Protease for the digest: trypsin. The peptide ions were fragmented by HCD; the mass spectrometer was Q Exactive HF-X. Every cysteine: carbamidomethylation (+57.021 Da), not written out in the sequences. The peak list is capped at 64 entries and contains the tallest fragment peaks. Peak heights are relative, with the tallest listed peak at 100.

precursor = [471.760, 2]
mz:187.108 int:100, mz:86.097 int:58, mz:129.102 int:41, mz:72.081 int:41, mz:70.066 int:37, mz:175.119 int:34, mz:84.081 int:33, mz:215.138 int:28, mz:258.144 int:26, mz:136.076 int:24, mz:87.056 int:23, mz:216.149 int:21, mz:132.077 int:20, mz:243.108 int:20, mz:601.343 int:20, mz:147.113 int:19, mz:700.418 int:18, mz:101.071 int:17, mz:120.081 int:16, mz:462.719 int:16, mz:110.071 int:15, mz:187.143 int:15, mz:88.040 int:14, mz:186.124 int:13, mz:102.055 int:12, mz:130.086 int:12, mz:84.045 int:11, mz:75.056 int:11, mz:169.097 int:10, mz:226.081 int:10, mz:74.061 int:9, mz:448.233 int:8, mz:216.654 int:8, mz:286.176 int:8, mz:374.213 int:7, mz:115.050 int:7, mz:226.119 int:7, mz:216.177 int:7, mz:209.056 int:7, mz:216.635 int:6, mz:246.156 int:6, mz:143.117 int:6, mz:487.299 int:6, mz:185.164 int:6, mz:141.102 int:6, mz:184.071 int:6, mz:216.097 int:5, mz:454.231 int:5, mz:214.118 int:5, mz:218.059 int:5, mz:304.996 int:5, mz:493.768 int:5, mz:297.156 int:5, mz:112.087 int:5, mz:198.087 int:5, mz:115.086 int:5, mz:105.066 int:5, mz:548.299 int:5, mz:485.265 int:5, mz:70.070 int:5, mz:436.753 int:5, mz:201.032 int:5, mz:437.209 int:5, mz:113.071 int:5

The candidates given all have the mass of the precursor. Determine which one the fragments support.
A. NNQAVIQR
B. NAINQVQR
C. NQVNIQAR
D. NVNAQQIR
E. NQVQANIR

C fits best. Per candidate, the matched b and y ions number 1 for A, 1 for B, 7 for C, 2 for D and 4 for E.

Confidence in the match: 0.99
Peak annotations: y(1) = 175.119, y(2) = 246.156, y(3) = 374.213, y(4) = 487.299, y(5) = 601.343, y(6) = 700.418, b(2) = 243.108, b(2)-NH3 = 226.081, a(1) = 87.056, imm(V) = 72.081, imm(Q-NH3) = 84.045, imm(L/I) = 86.097, imm(Q) = 101.071, imm(R-NH3) = 112.087